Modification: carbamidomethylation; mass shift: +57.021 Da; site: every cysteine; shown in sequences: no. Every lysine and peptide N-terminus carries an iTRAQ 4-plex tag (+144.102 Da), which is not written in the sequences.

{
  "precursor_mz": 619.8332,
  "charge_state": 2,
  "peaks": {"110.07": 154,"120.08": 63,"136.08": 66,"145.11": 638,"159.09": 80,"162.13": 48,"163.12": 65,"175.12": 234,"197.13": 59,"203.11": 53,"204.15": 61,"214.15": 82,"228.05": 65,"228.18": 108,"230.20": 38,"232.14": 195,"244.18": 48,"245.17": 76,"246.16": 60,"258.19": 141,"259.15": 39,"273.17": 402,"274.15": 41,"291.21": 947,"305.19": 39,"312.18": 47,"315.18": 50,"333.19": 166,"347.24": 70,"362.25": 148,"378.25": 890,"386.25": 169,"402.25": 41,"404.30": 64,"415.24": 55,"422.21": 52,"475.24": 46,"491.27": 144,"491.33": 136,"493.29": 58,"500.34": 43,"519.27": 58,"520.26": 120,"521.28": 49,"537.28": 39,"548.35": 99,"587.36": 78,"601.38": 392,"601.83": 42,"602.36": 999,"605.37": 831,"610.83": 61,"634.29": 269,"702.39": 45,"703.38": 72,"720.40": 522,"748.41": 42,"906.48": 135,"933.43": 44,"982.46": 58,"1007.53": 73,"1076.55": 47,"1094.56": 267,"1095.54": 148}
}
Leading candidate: STWN(deam)GGLSK, 99%
Modified residues: deamidation on N4
Chemical formula: C49[13C]6H87N13[15N]2O17
Cleavages seen: 8 of 8
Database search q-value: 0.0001
Species: Mus musculus
Order taken from the database: none
Interpreted peaks:
- y1, 291.21
- y2, 378.25
- y3, 491.33
- y4, 548.35
- y5, 605.37
- y6, 720.40
- y7, 906.48
- y8, 1007.53
- b1, 232.14
- b2, 333.19
- b3, 519.27
- b4, 634.29
- y5-H2O, 587.36
- y6-H2O, 702.39
- y6-NH3, 703.38
- b2-H2O, 315.18
- a1, 204.15
- a2, 305.19
- a3, 491.27
- parent-H2O 2+, 610.83
- Imm-W, 159.09
- tag ion, 145.11

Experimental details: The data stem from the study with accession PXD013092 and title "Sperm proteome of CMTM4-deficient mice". The biological source of the sample is Mus musculus. The peptides come from proteins digested with trypsin. Mass spectrometer: Q Exactive.